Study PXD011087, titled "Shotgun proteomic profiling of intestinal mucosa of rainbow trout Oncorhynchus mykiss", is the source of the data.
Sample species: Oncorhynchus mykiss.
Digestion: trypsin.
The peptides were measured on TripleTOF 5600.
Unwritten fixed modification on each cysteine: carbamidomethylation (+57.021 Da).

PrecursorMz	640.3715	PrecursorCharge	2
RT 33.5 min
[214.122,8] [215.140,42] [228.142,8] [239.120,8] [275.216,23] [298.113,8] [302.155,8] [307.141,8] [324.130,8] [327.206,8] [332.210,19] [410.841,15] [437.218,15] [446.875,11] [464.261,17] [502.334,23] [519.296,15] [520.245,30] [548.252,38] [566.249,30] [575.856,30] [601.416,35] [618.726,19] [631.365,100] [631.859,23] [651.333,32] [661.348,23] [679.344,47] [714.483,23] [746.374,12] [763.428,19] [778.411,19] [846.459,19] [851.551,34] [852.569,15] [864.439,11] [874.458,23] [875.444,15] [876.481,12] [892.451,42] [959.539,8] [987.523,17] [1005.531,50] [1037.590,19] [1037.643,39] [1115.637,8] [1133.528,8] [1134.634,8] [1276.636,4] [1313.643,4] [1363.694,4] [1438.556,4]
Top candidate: EIGEHLVNIKK, probability 0.99
Elemental formula: C57H98N16O17
Theoretical neutral mass: 1278.7296 Da
Bond coverage: 8 of 10
Fragment annotation: 215.14 is a2, 324.13 is int. GEH, 464.26 is int. HLVN, 502.33 is y4, 548.25 is b5-H2O, 566.25 is b5, 575.86 is y10^2, 631.37 is prec-H2O^2, 631.86 is prec-NH3^2, 679.34 is b6, 714.48 is y6, 778.41 is b7, 851.55 is y7, 874.46 is b8-H2O, 892.45 is b8, 987.52 is b9-H2O, 1005.53 is b9, 1037.59 is y9, 1115.64 is b10-H2O